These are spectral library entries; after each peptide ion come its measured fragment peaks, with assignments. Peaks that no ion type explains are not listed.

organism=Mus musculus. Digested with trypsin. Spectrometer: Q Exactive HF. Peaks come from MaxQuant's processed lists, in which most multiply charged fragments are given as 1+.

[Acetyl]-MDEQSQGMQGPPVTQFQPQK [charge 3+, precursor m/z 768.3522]
146.063 ... 16% "a1"
147.113 ... 6% "y1"
155.081 ... 5% "internal GP"
173.128 ... 4% "internal VT-CO"
174.058 ... 21% "b1"
183.113 ... 3% "internal VT-H2O"
186.088 ... 4% "internal QG"
201.123 ... 5% "internal VT"
217.082 ... 8% "internal DE-CO"
226.119 ... 17% "internal QP"
230.114 ... 4% "internal TQ"
240.099 ... 5% "internal EQ-H2O"
245.077 ... 49% "internal DE"
258.109 ... 5% "internal EQ"
258.145 ... 5% "y2-NH3"
289.085 ... 25% "b2"
294.183 ... 6% "internal PPV"
372.224 ... 76% "y3"
373.136 ... 16% "internal DEQ"
418.127 ... 18% "b3"
500.286 ... 3% "y4"
775.408 ... 7% "y6"
818.299 ... 7% "b7"
876.459 ... 52% "y7"
1072.577 ... 48% "y9"
1134.418 ... 3% "b10"
1169.633 ... 100% "y10"
1226.654 ... 47% "y11"
Posterior probability: 0.99

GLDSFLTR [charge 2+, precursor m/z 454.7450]
143.118 ... 71% "a2"
158.092 ... 2% "y1-NH3"
171.112 ... 20% "b2"
175.071 ... 1% "internal DS-CO"
175.119 ... 12% "y1"
203.066 ... 3% "internal DS"
215.139 ... 1% "internal LT"
229.118 ... 2% "internal LD"
235.107 ... 1% "internal SF"
259.140 ... 4% "y2-NH3"
276.166 ... 8% "y2"
286.139 ... 2% "b3"
332.123 ... 3% "internal DSF-H2O"
350.134 ... 2% "internal DSF"
372.223 ... 2% "y3-NH3"
389.250 ... 14% "y3"
445.739 ... 1% "precursor-H2O^2+"
536.318 ... 21% "y4"
623.350 ... 47% "y5"
720.366 ... 14% "y6-H2O"
738.376 ... 100% "y6"
Posterior probability: 0.99